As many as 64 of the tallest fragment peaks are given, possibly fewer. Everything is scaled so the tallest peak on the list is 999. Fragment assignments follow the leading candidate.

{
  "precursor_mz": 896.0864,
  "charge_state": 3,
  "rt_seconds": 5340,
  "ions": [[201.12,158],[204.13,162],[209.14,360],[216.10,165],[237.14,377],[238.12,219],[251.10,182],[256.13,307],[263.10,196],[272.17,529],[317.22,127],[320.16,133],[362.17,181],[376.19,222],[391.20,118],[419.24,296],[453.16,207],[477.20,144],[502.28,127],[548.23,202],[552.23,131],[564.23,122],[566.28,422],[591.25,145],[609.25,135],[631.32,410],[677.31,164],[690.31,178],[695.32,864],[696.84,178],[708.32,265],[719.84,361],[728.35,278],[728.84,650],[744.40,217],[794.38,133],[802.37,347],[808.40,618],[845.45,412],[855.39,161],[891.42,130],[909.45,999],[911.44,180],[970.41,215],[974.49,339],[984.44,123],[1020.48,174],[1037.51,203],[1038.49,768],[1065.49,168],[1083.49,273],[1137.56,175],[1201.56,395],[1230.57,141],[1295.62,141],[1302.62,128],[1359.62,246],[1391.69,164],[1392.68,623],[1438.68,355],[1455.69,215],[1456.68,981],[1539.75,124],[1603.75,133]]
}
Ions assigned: [(238.12, "PGT-H2O internal"), (251.10, "YS internal"), (256.13, "PGT internal"), (263.10, "FD internal"), (272.17, "y2"), (320.16, "b3"), (362.17, "DVF internal"), (376.19, "FDI internal"), (419.24, "y3"), (453.16, "YSSD internal"), (477.20, "DVFD internal"), (502.28, "y4-CH4SO"), (548.23, "PGTYQ[+0.9840] internal"), (566.28, "y4"), (591.25, "b6-H2O"), (609.25, "b6"), (631.32, "y5-CH4SO"), (677.31, "y5-H2O"), (690.31, "b7-H2O"), (695.32, "y5"), (696.84, "y12-CH4SO++"), (708.32, "b7"), (719.84, "y12-H2O++"), (728.84, "y12++"), (744.40, "y6-CH4SO"), (802.37, "y13++"), (808.40, "y6"), (845.45, "y7-CH4SO"), (855.39, "b8"), (909.45, "y7"), (970.41, "b9"), (974.49, "y8-CH4SO"), (1020.48, "y8-H2O"), (1038.49, "y8"), (1065.49, "b10-H2O"), (1083.49, "b10"), (1137.56, "y9-CH4SO"), (1201.56, "y9"), (1230.57, "b11"), (1295.62, "y11-CH4SO"), (1302.62, "y10"), (1359.62, "y11"), (1392.68, "y12-CH4SO"), (1438.68, "y12-H2O"), (1456.68, "y12"), (1539.75, "y13-CH4SO"), (1603.75, "y13")]
Putative IDs:
1) GVYSSDVFDIFPGTYQ[+0.9840]TLEM[+15.9949]FPR: very high, 98%
Modifications: deamidation on Q16 and oxidation on M20; Molecular formula: C124H176N26O39S; Monoisotopic mass: 2685.2309 Da; Mass error: +2.4 ppm; Matched intensity: 83%; Cleavages seen: 17 of 22; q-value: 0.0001; Observed mass: 2685.237 Da

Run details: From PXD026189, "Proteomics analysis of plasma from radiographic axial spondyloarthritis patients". The sample was prepared from Homo sapiens. Conditions of this sample: material: depleted plasma; treatment: adalimumab; clinical group: axial spondyloarthritis, responder. Protease: trypsin. Mass spectrometer used: Q Exactive HF.